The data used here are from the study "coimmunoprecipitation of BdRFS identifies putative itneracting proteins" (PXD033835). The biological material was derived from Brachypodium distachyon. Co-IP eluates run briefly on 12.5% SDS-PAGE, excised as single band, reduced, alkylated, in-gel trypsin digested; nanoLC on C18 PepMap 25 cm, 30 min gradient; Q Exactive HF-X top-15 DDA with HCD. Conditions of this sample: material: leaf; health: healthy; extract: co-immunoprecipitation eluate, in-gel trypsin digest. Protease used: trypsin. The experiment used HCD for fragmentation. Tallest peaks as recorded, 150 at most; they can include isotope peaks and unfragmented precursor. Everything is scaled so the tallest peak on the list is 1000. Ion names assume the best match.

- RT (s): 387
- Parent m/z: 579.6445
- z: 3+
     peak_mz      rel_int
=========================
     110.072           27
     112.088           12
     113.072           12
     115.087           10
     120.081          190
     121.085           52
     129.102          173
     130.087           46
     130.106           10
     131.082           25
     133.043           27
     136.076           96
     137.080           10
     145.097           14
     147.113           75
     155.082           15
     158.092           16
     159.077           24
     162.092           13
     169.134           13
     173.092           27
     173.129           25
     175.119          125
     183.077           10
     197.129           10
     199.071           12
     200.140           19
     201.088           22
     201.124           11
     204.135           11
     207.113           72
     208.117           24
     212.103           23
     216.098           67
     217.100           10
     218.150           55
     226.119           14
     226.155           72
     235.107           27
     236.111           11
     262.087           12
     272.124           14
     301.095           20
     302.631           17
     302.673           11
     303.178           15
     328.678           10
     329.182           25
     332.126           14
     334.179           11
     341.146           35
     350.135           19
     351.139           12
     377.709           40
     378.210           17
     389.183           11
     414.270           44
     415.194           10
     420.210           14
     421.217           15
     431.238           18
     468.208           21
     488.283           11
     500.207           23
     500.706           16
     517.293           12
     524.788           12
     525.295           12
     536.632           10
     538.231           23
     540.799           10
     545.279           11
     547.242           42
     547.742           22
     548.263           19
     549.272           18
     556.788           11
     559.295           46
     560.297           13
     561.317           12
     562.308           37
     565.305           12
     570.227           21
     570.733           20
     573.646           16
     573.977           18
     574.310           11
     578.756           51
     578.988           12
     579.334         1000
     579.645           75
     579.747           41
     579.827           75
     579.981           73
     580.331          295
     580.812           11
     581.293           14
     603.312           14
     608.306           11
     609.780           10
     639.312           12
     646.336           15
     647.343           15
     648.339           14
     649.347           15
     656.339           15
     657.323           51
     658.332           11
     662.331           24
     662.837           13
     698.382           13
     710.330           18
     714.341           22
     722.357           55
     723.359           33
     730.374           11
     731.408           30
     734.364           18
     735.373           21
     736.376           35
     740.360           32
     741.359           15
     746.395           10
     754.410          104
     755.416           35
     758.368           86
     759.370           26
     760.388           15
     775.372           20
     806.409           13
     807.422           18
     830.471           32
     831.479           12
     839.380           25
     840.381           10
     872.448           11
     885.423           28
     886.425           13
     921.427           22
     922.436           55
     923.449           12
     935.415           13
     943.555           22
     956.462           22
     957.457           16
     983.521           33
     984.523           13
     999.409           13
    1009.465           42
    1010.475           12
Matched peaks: 147.113: y1 | 218.150: y2 | 414.270: y4 | 329.182: y6++ | 754.410: y7 | 377.709: y7++ | 536.632: y14+++ | 415.194: b3 | 657.323: b5 | 758.368: b6 | 983.521: b8 | 662.331: b11++ | 760.388: b13++ | 129.102: y1-H2O | 130.087: y1-NH3 | 200.140: y2-H2O | 201.124: y2-NH3 | 731.408: y13-NH3++ | 639.312: b5-H2O | 740.360: b6-H2O | 730.374: a6 | 573.646: p-H2O+++ | 579.645: p+++ | 341.146: PNE internal | 608.306: PNEPVA internal | 112.088: R-NH3 immonium | 130.106: y1-H2O isotope | 378.210: y7++ isotope | 573.977: p-H2O+++ isotope | 574.310: p-H2O+++ 2nd isotope | 579.981: p+++ isotope | 658.332: b5 isotope | 662.837: b11++ isotope | 741.359: b6-H2O isotope | 755.416: y7 isotope | 759.370: b6 isotope | 984.523: b8 isotope
Match: EERLETPKPNEPVAK [0.99]
Mods: none
Formula: C75H125N21O26
Calculated mass: 1735.9105 Da
Precursor mass error: +0.7 ppm
Bond coverage: 9 of 14